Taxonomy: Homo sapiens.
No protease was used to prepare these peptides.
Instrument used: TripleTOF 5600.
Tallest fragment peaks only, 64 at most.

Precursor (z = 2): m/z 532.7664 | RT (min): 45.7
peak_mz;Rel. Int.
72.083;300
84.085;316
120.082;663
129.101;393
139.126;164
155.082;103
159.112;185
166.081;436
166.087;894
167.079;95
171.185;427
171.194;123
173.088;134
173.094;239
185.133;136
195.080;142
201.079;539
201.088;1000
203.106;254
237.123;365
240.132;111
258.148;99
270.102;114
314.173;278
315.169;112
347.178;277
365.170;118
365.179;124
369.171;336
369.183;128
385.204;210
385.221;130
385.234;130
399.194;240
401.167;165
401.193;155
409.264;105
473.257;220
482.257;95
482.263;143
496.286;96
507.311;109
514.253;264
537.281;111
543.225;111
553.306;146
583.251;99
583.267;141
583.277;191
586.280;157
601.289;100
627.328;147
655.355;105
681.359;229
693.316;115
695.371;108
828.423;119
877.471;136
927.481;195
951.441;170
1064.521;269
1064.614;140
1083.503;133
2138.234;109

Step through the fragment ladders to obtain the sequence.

The precursor ion (m/z 532.7664, charge 2+) has a neutral mass of 1063.518 Da.

We read the y series from the C-terminus, starting from water plus a proton (19.018):
y1 166.087: +147.069 = F
y2 237.123: +71.036 = A
y3 365.179: +128.056 = Q
Last y -> MH+ (whole peptide): 699.35 = a gap, not read here

In the b series, reading runs from the N-terminus and begins at a proton (1.007):
b2 201.088: +200.081 = a gap that fits A + E, or C + P (order open)
b3 314.173: +113.085 = L/I
b4 385.204: +71.031 = A
b5 514.253: +129.049 = E
b6 601.289: +87.036 = S
b8 828.423: +227.134 = a gap that fits A + R, or L/I + N, or Q + V (order open)
MH+ minus water minus the last b ion: 218.09 = a gap that fits A + F, or A + M(+15.99), or M + S (order open)

Given the precursor mass, the b ion at 601.289 and the y ion at 365.179 break bonds that are 99.06 apart: V

That gives [200.081 Da]LAESVQAF; these steps do not settle the rest. I and L are not distinguished.

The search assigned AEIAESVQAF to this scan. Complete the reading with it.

200.081 Da is AE, whose residues add up to 200.080.
The whole peptide comes to 1063.519 Da, against 1063.518 measured.

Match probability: 99%
Fragment ions: 166.087 [y1]; 237.123 [y2]; 365.179 [y3]; 201.088 [b2]; 314.173 [b3]; 385.204 [b4]; 514.253 [b5]; 601.289 [b6]; 828.423 [b8]; 583.277 [b6-H2O]; 173.094 [a2]; 315.169 [internal-SVQ]; 72.083 [V immonium]; 120.082 [F immonium]